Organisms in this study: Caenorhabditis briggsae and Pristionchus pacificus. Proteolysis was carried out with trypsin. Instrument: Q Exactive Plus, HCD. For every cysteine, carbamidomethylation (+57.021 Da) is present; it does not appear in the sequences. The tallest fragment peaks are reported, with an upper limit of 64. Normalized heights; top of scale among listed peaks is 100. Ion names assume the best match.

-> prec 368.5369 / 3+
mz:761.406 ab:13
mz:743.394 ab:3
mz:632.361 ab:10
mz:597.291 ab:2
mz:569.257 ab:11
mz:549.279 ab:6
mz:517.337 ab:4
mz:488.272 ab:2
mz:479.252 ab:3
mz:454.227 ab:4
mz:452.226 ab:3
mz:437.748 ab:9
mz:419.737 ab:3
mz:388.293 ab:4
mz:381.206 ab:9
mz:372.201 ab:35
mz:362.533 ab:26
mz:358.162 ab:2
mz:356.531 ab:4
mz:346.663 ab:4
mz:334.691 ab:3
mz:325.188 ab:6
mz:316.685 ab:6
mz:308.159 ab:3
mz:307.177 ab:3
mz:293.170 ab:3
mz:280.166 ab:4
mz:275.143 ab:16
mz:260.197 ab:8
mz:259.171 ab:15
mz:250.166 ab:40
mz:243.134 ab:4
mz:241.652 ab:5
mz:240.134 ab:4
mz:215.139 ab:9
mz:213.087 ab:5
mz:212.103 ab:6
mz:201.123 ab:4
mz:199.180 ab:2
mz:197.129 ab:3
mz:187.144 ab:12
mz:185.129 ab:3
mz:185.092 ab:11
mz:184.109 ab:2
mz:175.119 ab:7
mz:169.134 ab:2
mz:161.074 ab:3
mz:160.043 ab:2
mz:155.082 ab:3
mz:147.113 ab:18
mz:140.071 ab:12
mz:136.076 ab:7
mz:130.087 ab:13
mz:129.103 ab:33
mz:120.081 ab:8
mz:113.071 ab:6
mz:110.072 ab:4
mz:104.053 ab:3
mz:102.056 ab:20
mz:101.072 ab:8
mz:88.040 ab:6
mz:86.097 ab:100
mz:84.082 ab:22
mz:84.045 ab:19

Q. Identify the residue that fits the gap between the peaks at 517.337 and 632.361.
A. The difference is 115.024, which corresponds to aspartate (D), residue mass 115.027.

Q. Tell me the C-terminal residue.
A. Residue: lysine (K).

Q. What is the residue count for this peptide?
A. 9 residues long.

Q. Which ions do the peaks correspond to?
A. y1 +K (147.113); y2 +L (260.197); y3 +K (388.293); y4 +E (517.337); y4++ (259.171); y5 +D (632.361); y5++ (316.685); y6 +E (761.406); y6++ (381.206); y7++ +I (437.748); y8++ +T (488.272); b8++ (479.252); y1-H2O (129.103); y1-NH3 (130.087); y4-H2O++ (250.166); y6-H2O (743.394); y6-H2O++ (372.201); b2-H2O (212.103); b2-NH3 (213.087); b3-H2O (325.188); b4-H2O (454.227); b5-H2O (569.257); a1 (101.072); p-H2O+++ (362.533); internal TI-CO (187.144); internal TI-H2O (197.129); internal TI (215.139); internal IE (243.134); internal IED (358.162); immonium E-H2O (84.045); immonium K-NH3 (84.082); immonium L/I (86.097); immonium D (88.040); immonium E (102.056)

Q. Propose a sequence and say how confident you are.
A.
1. QTIEDEKLK	0.99

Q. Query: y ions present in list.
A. y1, y2, y3, y4, y5, y6, y7 and y8.